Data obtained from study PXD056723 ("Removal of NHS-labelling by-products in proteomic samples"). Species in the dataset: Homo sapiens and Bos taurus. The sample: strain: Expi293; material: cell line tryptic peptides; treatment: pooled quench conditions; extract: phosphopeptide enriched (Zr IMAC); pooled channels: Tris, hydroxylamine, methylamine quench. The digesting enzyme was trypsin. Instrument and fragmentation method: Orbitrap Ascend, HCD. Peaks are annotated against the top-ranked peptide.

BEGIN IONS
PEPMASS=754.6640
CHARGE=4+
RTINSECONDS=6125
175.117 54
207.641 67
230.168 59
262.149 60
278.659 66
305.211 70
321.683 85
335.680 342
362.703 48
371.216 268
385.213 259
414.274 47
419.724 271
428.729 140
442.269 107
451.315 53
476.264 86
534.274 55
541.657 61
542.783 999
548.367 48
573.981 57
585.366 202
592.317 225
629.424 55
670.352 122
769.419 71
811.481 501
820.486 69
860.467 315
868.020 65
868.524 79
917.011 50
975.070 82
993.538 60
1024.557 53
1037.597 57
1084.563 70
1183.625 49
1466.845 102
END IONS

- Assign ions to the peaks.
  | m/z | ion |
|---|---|
| 175.117 | y1 |
| 262.149 | y2 |
| 585.366 | y5 |
| 860.467 | y13^2 |
| 573.981 | y13^3 |
| 917.011 | y14^2 |
| 442.269 | b1 |
| 278.659 | b3^2 |
| 670.352 | b4 |
| 335.680 | b4^2 |
| 769.419 | b5 |
| 385.213 | b5^2 |
| 428.729 | b6^2 |
| 1084.563 | b8 |
| 542.783 | b8^2 |
| 1183.625 | b9 |
| 592.317 | b9^2 |
| 993.538 | y10-H3PO4 |
| 811.481 | y13-H3PO4^2 |
| 868.020 | y14-H3PO4^2 |
| 975.070 | y16-H3PO4^2 |
| 419.724 | b6-H2O^2 |
| 476.264 | b7-H2O^2 |
| 534.274 | b8-NH3^2 |
| 414.274 | a1 |
| 629.424 | internal PVK(tmtpro) |
| 305.211 | tag ion |
| 868.524 | y14-H3PO4^2 13C |

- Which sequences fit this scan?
  (tmtpro)-HGGNVSLDVLPVK(tmtpro)GPQGS(ph)PLLSR (very high)